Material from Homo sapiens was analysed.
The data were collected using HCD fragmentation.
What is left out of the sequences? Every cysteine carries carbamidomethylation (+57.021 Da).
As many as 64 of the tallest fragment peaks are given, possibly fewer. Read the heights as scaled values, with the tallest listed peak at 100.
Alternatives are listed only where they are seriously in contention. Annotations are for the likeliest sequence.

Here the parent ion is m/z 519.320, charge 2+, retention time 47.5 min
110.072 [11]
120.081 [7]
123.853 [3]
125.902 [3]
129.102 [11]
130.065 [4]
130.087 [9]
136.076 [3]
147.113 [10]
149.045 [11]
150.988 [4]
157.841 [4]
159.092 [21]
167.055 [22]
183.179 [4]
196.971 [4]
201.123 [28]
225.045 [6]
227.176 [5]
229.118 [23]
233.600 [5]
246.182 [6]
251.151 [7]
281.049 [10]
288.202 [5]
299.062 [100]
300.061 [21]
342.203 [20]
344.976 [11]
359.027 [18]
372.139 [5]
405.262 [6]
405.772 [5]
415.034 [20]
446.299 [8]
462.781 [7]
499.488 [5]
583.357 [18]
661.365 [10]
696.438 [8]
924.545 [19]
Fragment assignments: 201.123 -> a2, 229.118 -> b2, 342.203 -> b3, 924.545 -> y8, 583.357 -> y5, 110.072 -> imm(H), 129.102 -> y1-H2O, 147.113 -> y1, 661.365 -> b6-H2O, 130.087 -> y1-NH3, 696.438 -> y6, 446.299 -> y4, 462.781 -> y8^2+, 405.262 -> y7^2+, 246.182 -> y2
Best match: IDILHSIVK (99%)
PTMs: none | Elemental formula: C48H84N12O13 | Theoretical neutral mass: 1036.6281 Da | Explained intensity: 38% | From protein: 26S proteasome non-ATPase regulatory subunit 11 (PSMD11, O00231) | Protein's organism: Homo sapiens